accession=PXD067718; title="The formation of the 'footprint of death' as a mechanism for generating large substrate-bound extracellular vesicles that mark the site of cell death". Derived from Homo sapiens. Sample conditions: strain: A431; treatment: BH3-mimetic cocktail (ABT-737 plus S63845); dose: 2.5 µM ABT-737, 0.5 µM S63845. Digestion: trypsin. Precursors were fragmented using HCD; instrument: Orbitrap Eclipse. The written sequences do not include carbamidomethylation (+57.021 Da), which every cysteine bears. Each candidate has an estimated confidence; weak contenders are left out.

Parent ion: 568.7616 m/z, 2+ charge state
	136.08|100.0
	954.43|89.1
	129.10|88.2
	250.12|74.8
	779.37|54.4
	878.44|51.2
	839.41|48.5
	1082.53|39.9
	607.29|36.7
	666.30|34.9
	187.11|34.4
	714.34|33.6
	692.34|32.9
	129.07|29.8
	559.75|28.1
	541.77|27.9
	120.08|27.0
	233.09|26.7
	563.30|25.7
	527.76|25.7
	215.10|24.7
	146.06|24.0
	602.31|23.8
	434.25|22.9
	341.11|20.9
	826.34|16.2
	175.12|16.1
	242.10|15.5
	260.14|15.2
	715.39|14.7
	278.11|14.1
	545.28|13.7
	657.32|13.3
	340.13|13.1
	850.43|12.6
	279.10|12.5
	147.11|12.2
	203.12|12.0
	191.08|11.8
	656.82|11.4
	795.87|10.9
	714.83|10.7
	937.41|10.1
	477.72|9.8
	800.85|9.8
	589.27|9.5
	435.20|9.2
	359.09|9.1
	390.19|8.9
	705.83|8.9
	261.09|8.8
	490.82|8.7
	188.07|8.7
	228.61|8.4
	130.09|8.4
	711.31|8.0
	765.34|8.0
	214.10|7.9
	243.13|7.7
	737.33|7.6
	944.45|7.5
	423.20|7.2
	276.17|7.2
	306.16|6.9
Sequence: QGGDLGWM[Oxidation]TR - fairly confident, 90%
Elemental formula: C47H73N15O16S
Precursor mass error: +0.5 ppm
Cleavages seen: 5 of 9
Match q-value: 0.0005
Observed mass: 1135.509 Da
Residues whose order the peaks leave open: Q1-D4, G6-W7
Peak labels:
	136.08|100.0 = ?
	954.43|89.1 = ?
	129.10|88.2 = ?
	250.12|74.8 = ?
	779.37|54.4 = y(6)
	878.44|51.2 = ?
	839.41|48.5 = ?
	1082.53|39.9 = ?
	607.29|36.7 = ?
	666.30|34.9 = y(5)
	187.11|34.4 = ?
	714.34|33.6 = ?
	692.34|32.9 = ?
	129.07|29.8 = ?
	559.75|28.1 = precursor-H2O 2+
	541.77|27.9 = ?
	120.08|27.0 = ?
	233.09|26.7 = ?
	563.30|25.7 = ?
	527.76|25.7 = ?
	215.10|24.7 = ?
	146.06|24.0 = ?
	602.31|23.8 = ?
	434.25|22.9 = ?
	341.11|20.9 = b(4)-NH3
	826.34|16.2 = ?
	175.12|16.1 = y(1)
	242.10|15.5 = ?
	260.14|15.2 = ?
	715.39|14.7 = y(6)-CH4SO
	278.11|14.1 = ?
	545.28|13.7 = ?
	657.32|13.3 = ?
	340.13|13.1 = b(4)-H2O
	850.43|12.6 = ?
	279.10|12.5 = ?
	147.11|12.2 = ?
	203.12|12.0 = ?
	191.08|11.8 = ?
	656.82|11.4 = ?
	795.87|10.9 = ?
	714.83|10.7 = ?
	937.41|10.1 = ?
	477.72|9.8 = ?
	800.85|9.8 = ?
	589.27|9.5 = ?
	435.20|9.2 = ?
	359.09|9.1 = ?
	390.19|8.9 = y(6) 2+
	705.83|8.9 = ?
	261.09|8.8 = ?
	490.82|8.7 = ?
	188.07|8.7 = ?
	228.61|8.4 = ?
	130.09|8.4 = ?
	711.31|8.0 = ?
	765.34|8.0 = ?
	214.10|7.9 = ?
	243.13|7.7 = ?
	737.33|7.6 = ?
	944.45|7.5 = y(9)-CH4SO
	423.20|7.2 = y(3)
	276.17|7.2 = y(2)
	306.16|6.9 = ?